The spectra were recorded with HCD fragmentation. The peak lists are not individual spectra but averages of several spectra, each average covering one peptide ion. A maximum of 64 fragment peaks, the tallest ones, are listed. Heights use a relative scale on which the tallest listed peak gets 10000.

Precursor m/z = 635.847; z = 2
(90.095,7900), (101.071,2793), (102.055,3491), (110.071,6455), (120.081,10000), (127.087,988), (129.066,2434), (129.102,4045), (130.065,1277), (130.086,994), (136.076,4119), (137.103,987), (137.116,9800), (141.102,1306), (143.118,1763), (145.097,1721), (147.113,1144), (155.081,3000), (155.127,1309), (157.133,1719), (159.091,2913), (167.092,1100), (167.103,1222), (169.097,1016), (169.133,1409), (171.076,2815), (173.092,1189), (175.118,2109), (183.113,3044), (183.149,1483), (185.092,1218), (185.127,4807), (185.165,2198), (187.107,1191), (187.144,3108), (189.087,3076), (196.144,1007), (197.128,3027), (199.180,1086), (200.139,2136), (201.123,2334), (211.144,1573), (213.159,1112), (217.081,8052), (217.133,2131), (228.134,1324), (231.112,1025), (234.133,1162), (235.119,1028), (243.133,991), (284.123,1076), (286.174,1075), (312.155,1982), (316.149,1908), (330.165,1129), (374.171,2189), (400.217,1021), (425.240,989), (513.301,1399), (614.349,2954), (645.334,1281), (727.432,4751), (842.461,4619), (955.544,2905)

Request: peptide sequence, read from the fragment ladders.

The uncharged mass of the precursor at m/z 635.847 (2+) is 1269.679 Da.

y ions in order from the C-terminus, measured from water plus a proton (19.018):
y1 185.127: +166.109 = R(+10.01)
y2 286.174: +101.047 = T
y3 400.217: +114.043 = N
y4 513.301: +113.084 = L/I
y5 614.349: +101.048 = T
y6 727.432: +113.083 = L/I
y7 842.461: +115.029 = D
y8 955.544: +113.083 = L/I
Step from the last y ion to MH+: 315.14 = an open gap

b fragments, read from the N-terminus, starting with one proton (1.007):
b2 217.081: +216.074 = a gap that could be C + L/I, or D + T, or E + S
b3 316.149: +99.068 = V

The steps fix <216.074>VLDLTLNTR[+10.0083], where a mass stands for residues that they leave open. Read L as L or I.

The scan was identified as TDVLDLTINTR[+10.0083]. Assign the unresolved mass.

216.074 = TD (calculated 216.075)
Calculated mass 1269.680 Da; observed 1269.679 Da.

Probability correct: 99%
Annotation: y1+ (185.127) | a2+ (189.087) | b2+ (217.081) | y2+ (286.174) | int. DLT-H2O (312.155) | b3+ (316.149) | int. DLT (330.165) | y3+ (400.217) | y4+ (513.301) | y5+ (614.349) | y6+ (727.432) | y7+ (842.461) | y8+ (955.544)